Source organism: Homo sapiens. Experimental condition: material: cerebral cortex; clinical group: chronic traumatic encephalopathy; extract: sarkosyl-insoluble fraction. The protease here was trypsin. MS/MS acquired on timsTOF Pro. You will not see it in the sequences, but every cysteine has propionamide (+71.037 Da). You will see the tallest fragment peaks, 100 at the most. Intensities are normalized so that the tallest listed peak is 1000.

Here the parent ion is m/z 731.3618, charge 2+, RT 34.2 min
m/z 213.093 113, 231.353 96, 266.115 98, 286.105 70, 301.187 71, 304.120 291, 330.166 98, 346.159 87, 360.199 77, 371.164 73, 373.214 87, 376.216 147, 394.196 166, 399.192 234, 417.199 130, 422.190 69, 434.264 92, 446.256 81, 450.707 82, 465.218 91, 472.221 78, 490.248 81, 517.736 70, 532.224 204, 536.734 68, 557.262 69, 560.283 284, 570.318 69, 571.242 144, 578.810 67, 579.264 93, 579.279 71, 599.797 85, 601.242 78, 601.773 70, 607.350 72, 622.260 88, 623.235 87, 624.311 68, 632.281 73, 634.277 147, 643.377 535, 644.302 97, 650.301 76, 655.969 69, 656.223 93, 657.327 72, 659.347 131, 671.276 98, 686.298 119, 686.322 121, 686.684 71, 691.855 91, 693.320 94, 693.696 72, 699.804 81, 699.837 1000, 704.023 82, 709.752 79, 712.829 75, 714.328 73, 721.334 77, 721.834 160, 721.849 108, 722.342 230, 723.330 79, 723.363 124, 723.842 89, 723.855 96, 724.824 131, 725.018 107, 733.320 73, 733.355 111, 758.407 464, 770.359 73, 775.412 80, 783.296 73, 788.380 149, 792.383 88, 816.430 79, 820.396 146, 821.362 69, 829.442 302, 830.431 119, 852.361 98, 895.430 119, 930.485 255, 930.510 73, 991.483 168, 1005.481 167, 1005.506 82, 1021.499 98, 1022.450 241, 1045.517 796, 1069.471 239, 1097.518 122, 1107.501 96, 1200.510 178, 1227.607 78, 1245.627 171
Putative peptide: SESLDTADPAVTGAK
Certainty: confident
Modifications: none
Molecular formula: C60H100N16O26
Calculated monoisotopic mass: 1460.6995 Da
Precursor mass error: +6.5 ppm
Intensity explained: 31%
Bond coverage: 8 of 14
From protein: Ras-related protein Rab-3A (RAB3A, P20336)
Location: 188-202
Precursor neutral mass: 1460.709 Da
Specificity: one end was not made by the enzyme
Peak assignments: 376.216 = y_4, 643.377 = y_7, 758.407 = y_8, 829.442 = y_9, 930.485 = y_10, 1045.517 = y_11, 1245.627 = y_13, 304.120 = b_3, 417.199 = b_4, 532.224 = b_5, 1227.607 = y_13-H2O, 286.105 = b_3-H2O, 399.192 = b_4-H2O, 686.298 = b_7-H2O, 722.342 = precursor-H2O++, 330.166 = int. ESL